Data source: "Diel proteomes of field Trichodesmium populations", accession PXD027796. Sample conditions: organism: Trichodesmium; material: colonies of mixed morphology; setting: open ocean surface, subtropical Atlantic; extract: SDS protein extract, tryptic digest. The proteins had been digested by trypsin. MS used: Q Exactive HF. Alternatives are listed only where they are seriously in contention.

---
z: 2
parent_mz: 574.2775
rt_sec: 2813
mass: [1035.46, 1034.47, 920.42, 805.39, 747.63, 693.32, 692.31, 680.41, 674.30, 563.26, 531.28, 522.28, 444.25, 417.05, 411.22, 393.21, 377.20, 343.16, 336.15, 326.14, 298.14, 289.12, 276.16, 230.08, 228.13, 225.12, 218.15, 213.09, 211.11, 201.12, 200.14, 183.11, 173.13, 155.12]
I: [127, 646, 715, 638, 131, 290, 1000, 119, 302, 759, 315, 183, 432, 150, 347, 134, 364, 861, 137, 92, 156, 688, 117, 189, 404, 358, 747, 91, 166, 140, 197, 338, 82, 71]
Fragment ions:
a2: 200.14
b2-17: 211.11
b2: 228.13
int. ND: 230.08
y2: 276.16
b3-17: 326.14
b3: 343.16
y3: 377.20
y5: 563.26
y6-18: 674.30
y6: 692.31
y7: 805.39
y8: 920.42
y9: 1034.47
Likeliest peptide: INDIEGETEK
Estimated confidence: secure
Lower-ranked matches: none
PTMs: none
Calculated mass: 1146.5404 Da
Bonds covered: 7 of 9
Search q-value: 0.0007